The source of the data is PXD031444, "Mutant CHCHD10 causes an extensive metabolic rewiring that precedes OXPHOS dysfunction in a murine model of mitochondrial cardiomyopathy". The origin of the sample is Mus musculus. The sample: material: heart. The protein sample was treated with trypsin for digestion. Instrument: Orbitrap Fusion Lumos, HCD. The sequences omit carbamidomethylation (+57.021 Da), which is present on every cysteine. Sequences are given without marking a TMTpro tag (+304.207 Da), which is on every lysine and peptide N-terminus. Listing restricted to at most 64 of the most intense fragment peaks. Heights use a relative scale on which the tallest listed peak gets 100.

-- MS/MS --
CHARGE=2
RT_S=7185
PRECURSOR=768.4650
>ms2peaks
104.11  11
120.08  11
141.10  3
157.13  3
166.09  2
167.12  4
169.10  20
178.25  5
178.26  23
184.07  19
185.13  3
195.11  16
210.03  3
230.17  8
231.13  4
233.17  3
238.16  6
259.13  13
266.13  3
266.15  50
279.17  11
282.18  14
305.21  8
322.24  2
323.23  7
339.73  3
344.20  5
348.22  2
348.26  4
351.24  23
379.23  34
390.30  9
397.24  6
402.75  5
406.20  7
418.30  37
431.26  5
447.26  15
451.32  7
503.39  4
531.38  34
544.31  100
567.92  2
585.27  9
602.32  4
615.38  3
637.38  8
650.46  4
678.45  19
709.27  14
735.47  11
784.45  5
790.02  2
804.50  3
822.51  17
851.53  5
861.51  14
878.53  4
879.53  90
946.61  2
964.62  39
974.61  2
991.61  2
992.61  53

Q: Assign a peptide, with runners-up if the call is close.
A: LLFGSGLPPALF
Match confidence: 0.99

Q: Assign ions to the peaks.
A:
mz,ion
544.31,y_5+
879.53,b_6+
992.61,b_7+
266.15,PPA internal
964.62,a_7+
418.30,b_1+
531.38,b_2+
379.23,LPPA internal
169.10,PA internal
678.45,b_3+
822.51,b_5+
195.11,PP internal
447.26,y_4+
861.51,b_6-H2O+
282.18,PAL internal
279.17,y_2+
120.08,immonium F
735.47,b_4+
390.30,a_1+
305.21,intact tag
851.53,a_6+
503.39,a_2+
167.12,PP-CO internal
650.46,a_3+
804.50,b_5-H2O+
141.10,PA-CO internal
157.13,AL-CO internal
185.13,AL internal
166.09,y_1+
974.61,b_7-H2O+

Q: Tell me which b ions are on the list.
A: b1, b2, b3, b4, b5, b6 and b7.

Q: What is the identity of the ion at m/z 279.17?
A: Peak m/z 279.17 -> y_2+: the last 2 residues (LF), charge 1+.

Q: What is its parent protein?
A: Proteasome assembly chaperone 2 (Psmg2, Q9EST4), residues 253 to 264.

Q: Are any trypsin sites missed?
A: None present.